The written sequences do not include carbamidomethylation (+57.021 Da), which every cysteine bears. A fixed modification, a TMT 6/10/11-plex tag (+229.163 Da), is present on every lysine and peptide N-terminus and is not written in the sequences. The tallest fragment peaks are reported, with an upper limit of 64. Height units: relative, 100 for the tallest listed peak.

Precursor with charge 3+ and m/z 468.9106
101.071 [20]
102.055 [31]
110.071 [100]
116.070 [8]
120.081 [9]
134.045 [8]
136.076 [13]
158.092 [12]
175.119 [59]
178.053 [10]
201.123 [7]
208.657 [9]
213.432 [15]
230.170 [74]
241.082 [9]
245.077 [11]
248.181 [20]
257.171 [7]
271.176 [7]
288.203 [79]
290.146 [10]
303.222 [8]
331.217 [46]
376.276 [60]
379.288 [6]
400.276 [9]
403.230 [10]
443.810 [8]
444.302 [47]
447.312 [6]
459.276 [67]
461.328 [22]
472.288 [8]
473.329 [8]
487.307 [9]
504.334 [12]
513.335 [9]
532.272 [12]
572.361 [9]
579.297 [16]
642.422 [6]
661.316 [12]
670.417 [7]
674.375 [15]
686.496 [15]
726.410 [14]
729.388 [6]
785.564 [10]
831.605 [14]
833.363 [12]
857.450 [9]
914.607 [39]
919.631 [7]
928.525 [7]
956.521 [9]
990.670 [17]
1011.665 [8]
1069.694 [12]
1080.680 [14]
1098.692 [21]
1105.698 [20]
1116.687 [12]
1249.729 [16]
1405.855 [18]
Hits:
* TIQGDEEDLR - 0.99
Mods: only the fixed ones; Formula: C55[13C]4H98N15[15N]O23; Mass error: +0.3 ppm; Share of listed intensity explained: 36%; Protein match: Alpha-soluble NSF attachment protein (NAPA, P54920); Position in protein: 286-295; Precursor neutral mass: 1403.710 Da; Order taken from the database: G4-D5
Interpreted peaks: 101.07 -> imm Q; 102.06 -> imm E; 158.09 -> y1-NH3; 175.12 -> y1; 230.17 -> cleaved tag; 271.18 -> y2-NH3; 288.20 -> y2; 303.22 -> a1; 331.22 -> b1; 403.23 -> y3; 444.30 -> b2; 532.27 -> y4; 572.36 -> b3; 661.32 -> y5; 833.36 -> y7

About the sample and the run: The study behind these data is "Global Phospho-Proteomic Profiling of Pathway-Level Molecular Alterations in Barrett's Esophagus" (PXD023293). Taxonomy: Homo sapiens. Sample details: material: esophageal biopsy; multiplexed: Barrett's esophagus, paired adjacent normal and non-Barrett's control biopsies. Cleaved with trypsin. Instrument of acquisition: Q Exactive HF-X. Multiply charged fragments may be listed at their singly charged m/z, since the data were charge-deconvoluted.